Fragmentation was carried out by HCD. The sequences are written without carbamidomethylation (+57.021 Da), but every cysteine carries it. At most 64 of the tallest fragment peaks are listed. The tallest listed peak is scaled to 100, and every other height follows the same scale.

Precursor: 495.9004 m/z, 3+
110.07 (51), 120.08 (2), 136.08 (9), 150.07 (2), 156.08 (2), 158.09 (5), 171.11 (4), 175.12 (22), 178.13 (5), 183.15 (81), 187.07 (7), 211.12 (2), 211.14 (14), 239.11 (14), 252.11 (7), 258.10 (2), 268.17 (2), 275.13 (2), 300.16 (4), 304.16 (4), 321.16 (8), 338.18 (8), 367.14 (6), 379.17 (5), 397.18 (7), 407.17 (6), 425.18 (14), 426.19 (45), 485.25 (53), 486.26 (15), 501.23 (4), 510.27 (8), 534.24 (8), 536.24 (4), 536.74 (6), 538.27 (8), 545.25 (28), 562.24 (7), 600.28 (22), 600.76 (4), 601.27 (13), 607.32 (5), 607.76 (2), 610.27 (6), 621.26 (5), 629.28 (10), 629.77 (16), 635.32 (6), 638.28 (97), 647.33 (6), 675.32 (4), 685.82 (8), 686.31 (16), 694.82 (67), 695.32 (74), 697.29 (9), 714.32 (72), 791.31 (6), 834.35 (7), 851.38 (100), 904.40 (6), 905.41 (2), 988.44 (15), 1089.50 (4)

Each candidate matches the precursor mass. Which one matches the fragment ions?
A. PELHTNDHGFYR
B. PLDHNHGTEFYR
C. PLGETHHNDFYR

Choose C, PLGETHHNDFYR.

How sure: secure, 99%
Peak annotations: 851.38 y6; 638.28 y10²⁺; 183.15 a2; 695.32 y11²⁺ M+1; 714.32 y5; 694.82 y11²⁺; 485.25 y3; 110.07 H immonium; 426.19 y6²⁺; 545.25 y8²⁺; 175.12 y1; 600.28 y4; 686.31 y11-NH3²⁺; 629.77 y10-NH3²⁺; 988.44 y7; 425.18 internal GETH; 239.11 internal TH; 211.14 b2; 629.28 y10-H2O²⁺; 697.29 y5-NH3; 136.08 Y immonium; 685.82 y11-H2O²⁺; 321.16 y2-NH3; 338.18 y2; 834.35 y6-NH3; 187.07 internal GE; 252.11 internal HN; 635.32 b6; 367.14 internal HND; 536.74 y8-H2O²⁺ M+1; 158.09 y1-NH3; 607.32 a6; 536.24 y8-H2O²⁺; 600.76 y9-H2O²⁺; 300.16 internal LGE; 171.11 internal LG; 1089.50 y8; 501.23 b9²⁺; 211.12 internal TH-CO; 275.13 internal HH; 268.17 b3; 120.08 F immonium